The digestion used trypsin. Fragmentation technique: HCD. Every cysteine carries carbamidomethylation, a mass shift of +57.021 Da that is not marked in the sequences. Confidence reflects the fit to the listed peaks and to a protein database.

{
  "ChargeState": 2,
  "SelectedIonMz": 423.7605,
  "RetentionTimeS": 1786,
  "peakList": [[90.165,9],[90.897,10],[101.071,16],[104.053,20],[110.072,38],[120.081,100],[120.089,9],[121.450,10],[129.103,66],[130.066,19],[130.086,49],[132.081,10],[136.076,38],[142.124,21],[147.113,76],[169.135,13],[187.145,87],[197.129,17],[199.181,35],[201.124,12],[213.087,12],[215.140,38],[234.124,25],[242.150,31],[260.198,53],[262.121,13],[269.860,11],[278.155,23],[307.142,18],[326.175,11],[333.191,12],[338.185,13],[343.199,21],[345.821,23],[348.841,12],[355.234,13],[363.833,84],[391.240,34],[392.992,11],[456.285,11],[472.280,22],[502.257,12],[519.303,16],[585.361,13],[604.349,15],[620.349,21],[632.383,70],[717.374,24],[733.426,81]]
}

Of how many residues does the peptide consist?
It contains 7 residues.

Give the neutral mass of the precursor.
It comes to 845.506 Da, via (m/z − 1.00728) × 2.

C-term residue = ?
Lysine, i.e. K.

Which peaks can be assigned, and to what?
imm(Q) 101.071, imm(M) 104.053, y1-18 129.103, y1-17 130.086, y1 147.113, a2 187.145, b2-18 197.129, b2 215.140, y2 278.155, TLQ internal 343.199, LQL internal 355.234, y3 391.240, b4 456.285, y4 519.303, y5 632.383, y6 733.426

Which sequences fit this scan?
ITLQLMK [high, 99%]

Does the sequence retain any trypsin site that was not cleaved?
No.

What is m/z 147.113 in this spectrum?
m/z 147.113: y1, the last residue (K), charge 1+.